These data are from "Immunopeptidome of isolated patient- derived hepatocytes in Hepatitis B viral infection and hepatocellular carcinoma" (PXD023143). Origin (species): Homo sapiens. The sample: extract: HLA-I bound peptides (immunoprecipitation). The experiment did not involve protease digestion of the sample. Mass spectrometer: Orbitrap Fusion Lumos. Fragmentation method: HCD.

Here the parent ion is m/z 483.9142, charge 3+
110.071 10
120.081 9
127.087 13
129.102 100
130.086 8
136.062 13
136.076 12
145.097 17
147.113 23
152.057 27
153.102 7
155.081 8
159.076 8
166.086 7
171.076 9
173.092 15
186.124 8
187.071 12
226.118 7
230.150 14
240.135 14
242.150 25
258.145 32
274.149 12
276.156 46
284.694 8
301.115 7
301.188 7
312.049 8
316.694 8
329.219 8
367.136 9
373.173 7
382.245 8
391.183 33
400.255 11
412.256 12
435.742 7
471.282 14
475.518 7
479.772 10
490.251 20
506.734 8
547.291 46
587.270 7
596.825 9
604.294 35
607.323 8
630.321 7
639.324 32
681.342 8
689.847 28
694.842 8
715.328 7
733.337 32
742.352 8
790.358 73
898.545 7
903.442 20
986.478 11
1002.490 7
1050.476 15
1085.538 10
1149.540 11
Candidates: {"ATKVM(ox)IGENVDEK": "confident, 99%"}
Calculated mass: 1448.7181 Da; Cleavages seen: 12 of 12; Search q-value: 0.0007; Protein: Carbamoyl-phosphate synthase [ammonia], mitochondrial (CPS1, P31327); Species: Homo sapiens; Observed mass: 1448.721 Da; Stretches of unproven order: none
Ions assigned:
y1-18 129.102
y1-17 130.086
a2 145.097
y1 147.113
b2-18 155.081
internal GE-28 159.076
b2 173.092
internal GE 187.071
internal TK 230.150
y2-18 258.145
b5^2 274.149
y2 276.156
internal GEN 301.115
b3 301.188
internal TKV 329.219
y3-18 373.173
b4-18 382.245
y3 391.183
b4 400.255
y4 490.251
b5 547.291
y5-17 587.270
y5 604.294
y11-64^2 607.323
y11-18^2 630.321
y11^2 639.324
y12-17^2 681.342
y12^2 689.847
y6-18 715.328
y6 733.337
y7 790.358
y8 903.442
y9-64 986.478
y9 1050.476
y10 1149.540